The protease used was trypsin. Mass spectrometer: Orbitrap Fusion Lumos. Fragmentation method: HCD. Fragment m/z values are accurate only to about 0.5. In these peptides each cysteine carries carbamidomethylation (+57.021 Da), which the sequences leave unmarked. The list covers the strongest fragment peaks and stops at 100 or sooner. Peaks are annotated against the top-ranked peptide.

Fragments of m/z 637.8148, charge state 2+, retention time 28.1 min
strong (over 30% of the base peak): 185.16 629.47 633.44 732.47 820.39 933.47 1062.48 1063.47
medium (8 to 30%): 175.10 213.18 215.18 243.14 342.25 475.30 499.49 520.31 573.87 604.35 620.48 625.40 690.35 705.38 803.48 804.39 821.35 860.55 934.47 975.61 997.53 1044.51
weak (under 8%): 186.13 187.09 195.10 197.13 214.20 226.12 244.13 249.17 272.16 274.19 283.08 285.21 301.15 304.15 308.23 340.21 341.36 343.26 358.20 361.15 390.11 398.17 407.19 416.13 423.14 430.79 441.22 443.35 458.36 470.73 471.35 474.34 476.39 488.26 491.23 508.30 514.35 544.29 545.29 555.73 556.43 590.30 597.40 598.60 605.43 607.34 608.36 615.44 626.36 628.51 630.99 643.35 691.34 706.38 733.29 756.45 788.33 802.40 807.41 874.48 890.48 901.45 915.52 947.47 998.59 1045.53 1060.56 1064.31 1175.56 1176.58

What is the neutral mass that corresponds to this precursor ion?
1273.615 Da, from (m/z − 1.00728) × 2.

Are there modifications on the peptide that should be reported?
None to report.

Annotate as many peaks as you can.
175.10 -> y1 +R; 361.15 -> y3 +AD; 475.30 -> y4 +N; 604.35 -> y5 +E; 705.38 -> y6 +T; 820.39 -> y7 +D; 933.47 -> y8 +I; 1062.48 -> y9 +E; 1175.56 -> y10 +I; 213.18 -> b2 +VI; 342.25 -> b3 +E; 272.16 -> y2-H2O; 802.40 -> y7-H2O; 915.52 -> y8-H2O; 1044.51 -> y9-H2O; 195.10 -> b2-H2O; 185.16 -> a2; 476.39 -> y4 M+1; 605.43 -> y5 M+1; 706.38 -> y6 M+1; 821.35 -> y7 M+1; 934.47 -> y8 M+1; 1063.47 -> y9 M+1; 1176.58 -> y10 M+1

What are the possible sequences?
  VIEIDTENADR 99%

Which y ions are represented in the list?
y1, y3, y4, y5, y6, y7, y8, y9 and y10.

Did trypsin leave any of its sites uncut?
Missed cleavages: none.

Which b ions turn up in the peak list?
b2 and b3.